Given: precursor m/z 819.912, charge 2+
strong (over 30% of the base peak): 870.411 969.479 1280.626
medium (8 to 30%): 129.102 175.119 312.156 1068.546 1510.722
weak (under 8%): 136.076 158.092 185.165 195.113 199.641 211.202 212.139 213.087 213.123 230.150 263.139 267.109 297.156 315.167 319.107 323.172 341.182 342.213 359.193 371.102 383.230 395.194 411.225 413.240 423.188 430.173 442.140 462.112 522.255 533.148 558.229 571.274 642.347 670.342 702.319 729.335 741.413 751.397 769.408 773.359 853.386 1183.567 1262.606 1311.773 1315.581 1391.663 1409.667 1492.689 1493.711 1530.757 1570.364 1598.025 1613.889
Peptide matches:
* KTEPDVVPAGSYYGR | 0.99
PTMs: none | Molecular formula: C73H111N19O24 | Explained intensity: 79% | Bond coverage: 10 of 14 | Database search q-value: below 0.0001 | Protein: Secretory peptide (G4VEZ6) | Species: Schistosoma mansoni | Order taken from the database: G10-G14
What each peak is: 136.076 -> imm Y; 158.092 -> y1-NH3; 175.119 -> y1; 212.139 -> b2-H2O; 213.087 -> internal-PD; 213.123 -> b2-NH3; 230.150 -> b2; 312.156 -> internal-PDV; 341.182 -> b3-H2O; 359.193 -> b3; 411.225 -> internal-PDVV; 571.274 -> b5; 642.347 -> a6; 670.342 -> b6; 702.319 -> y6; 741.413 -> a7; 751.397 -> b7-H2O; 769.408 -> b7; 773.359 -> y7; 853.386 -> y8-NH3; 870.411 -> y8; 969.479 -> y9; 1068.546 -> y10; 1183.567 -> y11; 1262.606 -> y12-H2O; 1280.626 -> y12; 1391.663 -> y13-H2O; 1409.667 -> y13; 1510.722 -> y14

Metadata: The sample originates from Schistosoma mansoni. Adult worms perfused from mice at 45 days, fixed in RNAlater, microdissected; sonicated, RapiGest denaturation, reduction/alkylation, trypsin digestion; nano-LC-MS/MS DDA on Q Exactive HF, Orbitrap Fusion (CID/HCD) or Q Exactive (geLC). Sample details: material: esophageal fragment; time: adult, 45 days after mouse infection. The digesting enzyme was trypsin.